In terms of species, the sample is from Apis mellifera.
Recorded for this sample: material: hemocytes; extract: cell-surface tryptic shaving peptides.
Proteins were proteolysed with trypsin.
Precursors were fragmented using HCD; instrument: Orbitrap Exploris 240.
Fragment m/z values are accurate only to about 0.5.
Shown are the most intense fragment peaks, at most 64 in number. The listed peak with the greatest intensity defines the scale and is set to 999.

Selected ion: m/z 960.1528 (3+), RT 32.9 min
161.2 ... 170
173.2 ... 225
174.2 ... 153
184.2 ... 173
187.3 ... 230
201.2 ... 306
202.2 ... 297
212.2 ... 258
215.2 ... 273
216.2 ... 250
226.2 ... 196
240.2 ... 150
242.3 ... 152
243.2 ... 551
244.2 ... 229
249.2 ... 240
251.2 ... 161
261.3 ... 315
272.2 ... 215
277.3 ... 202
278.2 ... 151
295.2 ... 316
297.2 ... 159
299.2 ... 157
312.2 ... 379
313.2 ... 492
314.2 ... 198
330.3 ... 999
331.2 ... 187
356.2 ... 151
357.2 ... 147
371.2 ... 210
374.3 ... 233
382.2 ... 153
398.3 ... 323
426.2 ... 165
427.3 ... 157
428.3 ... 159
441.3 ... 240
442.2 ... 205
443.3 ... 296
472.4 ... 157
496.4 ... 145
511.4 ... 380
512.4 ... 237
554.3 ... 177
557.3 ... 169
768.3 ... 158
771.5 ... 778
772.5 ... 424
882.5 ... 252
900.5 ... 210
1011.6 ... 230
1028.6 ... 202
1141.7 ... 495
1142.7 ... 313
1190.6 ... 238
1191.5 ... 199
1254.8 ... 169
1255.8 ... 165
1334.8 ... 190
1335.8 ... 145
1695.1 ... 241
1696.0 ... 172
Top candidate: NSQINQQGISNPNTQILQEPYHINK
Match confidence: 99%
Chemical formula: C123H196N38O42 | Calculated monoisotopic mass: 2877.4369 Da | Order taken from the database: N1-Q3, Q6-N11, P12-Q15, P20-Y21, N24-K25
Labelled peaks: 184.2: b(2)-H2O, 243.2: y(2)-H2O, 261.3: y(2), 312.2: b(3)-H2O, 313.2: b(3)-NH3, 330.3: b(3), 374.3: y(3), 426.2: b(4)-NH3, 443.3: b(4), 511.4: y(4), 557.3: b(5), 771.5: y(6), 772.5: y(6) isotope, 882.5: y(7)-H2O, 900.5: y(7), 1011.6: y(8)-NH3, 1028.6: y(8), 1141.7: y(9), 1142.7: y(9) isotope, 1254.8: y(10), 1255.8: y(10) isotope, 1695.1: y(14), 1696.0: y(14) isotope